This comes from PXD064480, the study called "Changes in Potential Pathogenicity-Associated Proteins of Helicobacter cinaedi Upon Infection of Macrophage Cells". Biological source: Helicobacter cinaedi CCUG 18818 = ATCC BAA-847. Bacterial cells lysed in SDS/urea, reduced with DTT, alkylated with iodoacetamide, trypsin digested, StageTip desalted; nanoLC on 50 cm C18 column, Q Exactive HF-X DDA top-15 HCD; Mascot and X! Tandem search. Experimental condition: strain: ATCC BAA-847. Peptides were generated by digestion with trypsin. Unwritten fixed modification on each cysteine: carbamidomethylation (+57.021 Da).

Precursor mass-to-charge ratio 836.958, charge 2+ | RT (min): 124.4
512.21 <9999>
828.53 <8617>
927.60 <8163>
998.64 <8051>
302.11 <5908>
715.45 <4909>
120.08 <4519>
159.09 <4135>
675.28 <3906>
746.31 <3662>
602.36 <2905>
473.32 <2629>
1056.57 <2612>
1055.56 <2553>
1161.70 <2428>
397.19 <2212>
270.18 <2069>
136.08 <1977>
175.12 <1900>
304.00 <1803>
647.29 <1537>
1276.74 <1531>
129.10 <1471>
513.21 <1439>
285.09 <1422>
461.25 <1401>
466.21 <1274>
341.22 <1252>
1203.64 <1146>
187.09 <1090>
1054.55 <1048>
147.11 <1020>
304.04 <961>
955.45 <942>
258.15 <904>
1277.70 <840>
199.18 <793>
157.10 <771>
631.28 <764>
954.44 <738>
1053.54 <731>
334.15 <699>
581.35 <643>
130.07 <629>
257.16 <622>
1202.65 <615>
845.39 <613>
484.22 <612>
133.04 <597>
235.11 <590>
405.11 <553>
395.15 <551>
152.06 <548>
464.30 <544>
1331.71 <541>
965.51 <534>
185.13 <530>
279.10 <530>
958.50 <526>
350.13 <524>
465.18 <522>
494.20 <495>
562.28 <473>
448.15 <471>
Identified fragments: 136.08 [imm(Y)]; 159.09 [imm(W)]; 175.12 [y1+]; 235.11 [int(YA)]; 279.10 [int(DY)]; 302.11 [int(WD)]; 350.13 [int(DYA)]; 397.19 [b3+]; 464.30 [y8++]; 465.18 [int(WDY)]; 473.32 [y4+]; 494.20 [b4-H2O+]; 512.21 [b4+]; 581.35 [y10++]; 602.36 [y5+]; 647.29 [a5+]; 675.28 [b5+]; 715.45 [y6+]; 746.31 [b6+]; 828.53 [y7+]; 845.39 [b7+]; 927.60 [y8+]; 998.64 [y9+]; 1053.54 [b9-H2O+]; 1161.70 [y10+]
Top hit: [Gln->pyro-Glu]-QVWDYAVLLEGLKR, confident
Mods: cyclisation to pyroglutamate on the N-terminus
Calculated mass: 1671.8984 Da
Backbone bonds with an ion: 9 of 13
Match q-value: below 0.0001
Precursor neutral mass: 1671.901 Da